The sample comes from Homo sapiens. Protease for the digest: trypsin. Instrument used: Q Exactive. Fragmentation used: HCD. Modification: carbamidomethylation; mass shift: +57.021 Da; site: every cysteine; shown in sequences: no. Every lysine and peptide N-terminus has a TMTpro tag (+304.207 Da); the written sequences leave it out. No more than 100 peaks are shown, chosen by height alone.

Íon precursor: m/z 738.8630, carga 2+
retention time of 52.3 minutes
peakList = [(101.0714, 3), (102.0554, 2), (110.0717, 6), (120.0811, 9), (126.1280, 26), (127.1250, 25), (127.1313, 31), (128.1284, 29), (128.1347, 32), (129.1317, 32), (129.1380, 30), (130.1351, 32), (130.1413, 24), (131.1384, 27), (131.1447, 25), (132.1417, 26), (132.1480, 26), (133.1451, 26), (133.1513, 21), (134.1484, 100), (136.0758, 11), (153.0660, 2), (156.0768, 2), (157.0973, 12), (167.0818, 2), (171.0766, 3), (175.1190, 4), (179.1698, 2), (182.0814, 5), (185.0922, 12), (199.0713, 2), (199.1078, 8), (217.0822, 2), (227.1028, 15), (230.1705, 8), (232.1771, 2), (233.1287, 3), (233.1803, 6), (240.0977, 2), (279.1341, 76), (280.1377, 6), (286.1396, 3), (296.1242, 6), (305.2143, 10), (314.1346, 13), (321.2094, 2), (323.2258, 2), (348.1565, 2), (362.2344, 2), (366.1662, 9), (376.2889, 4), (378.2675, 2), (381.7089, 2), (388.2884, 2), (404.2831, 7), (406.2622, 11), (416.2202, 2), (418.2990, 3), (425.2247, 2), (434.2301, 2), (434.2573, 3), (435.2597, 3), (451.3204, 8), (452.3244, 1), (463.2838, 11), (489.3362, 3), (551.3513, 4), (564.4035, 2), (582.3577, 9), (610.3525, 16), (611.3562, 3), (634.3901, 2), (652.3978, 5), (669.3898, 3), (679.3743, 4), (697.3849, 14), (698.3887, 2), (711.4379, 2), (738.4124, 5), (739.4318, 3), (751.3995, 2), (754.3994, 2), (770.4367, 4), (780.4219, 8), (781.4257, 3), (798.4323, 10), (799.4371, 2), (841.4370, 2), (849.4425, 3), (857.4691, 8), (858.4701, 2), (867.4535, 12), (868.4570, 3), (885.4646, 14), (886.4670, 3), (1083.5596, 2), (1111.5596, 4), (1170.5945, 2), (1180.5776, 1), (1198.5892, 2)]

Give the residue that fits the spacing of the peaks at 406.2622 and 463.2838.
The gap amounts to 57.0216; the matching residue is glycine (G) at residue mass 57.0215.

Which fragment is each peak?
y1 +Y	182.08
y2 +P	279.13
y3 +S	366.17
b1 +T	406.26
b2 +G	463.28
b3 +F	610.35
b4 +S	697.38
b5 +T	798.43
b6 +S	885.46
b8 +PE	1111.56
b9 +S	1198.59
y3-H2O	348.16
b4-H2O	679.37
b5-H2O	780.42
b6-H2O	867.45
b9-H2O	1180.58
a1	378.27
a3	582.36
a4	669.39
a5	770.44
a6	857.47
a8	1083.56
a9	1170.59
internal-SP-CO	157.10
internal-SP-H2O	167.08
internal-SP	185.09
internal-ES-H2O	199.07
internal-PE-CO	199.11
internal-ES	217.08
internal-PE	227.10
internal-TSP	286.14
internal-SPE-H2O	296.12
internal-SPE	314.13
immonium E	102.06
immonium F	120.08
immonium Y	136.08
tag ion	305.21
tag reporter	126.13
tag reporter	127.13
tag reporter	127.13
tag reporter	128.13
tag reporter	128.13
tag reporter	129.13
tag reporter	129.14
tag reporter	130.14
tag reporter	130.14
tag reporter	131.14
tag reporter	131.14
tag reporter	132.14
tag reporter	132.15
tag reporter	133.15
tag reporter	133.15
tag reporter	134.15
y2 13C	280.14
b3 13C	611.36
b4 13C	698.39
b5-H2O 13C	781.43
b5 13C	799.44
a6 13C	858.47
b6-H2O 13C	868.46
b6 13C	886.47

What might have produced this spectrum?
- TGFSTSPESPY | 99%

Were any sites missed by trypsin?
No missed cleavages.

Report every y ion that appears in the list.
y1, y2 and y3.

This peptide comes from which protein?
Protein arginine N-methyltransferase 1 (PRMT1, Q99873), residues 299 to 309.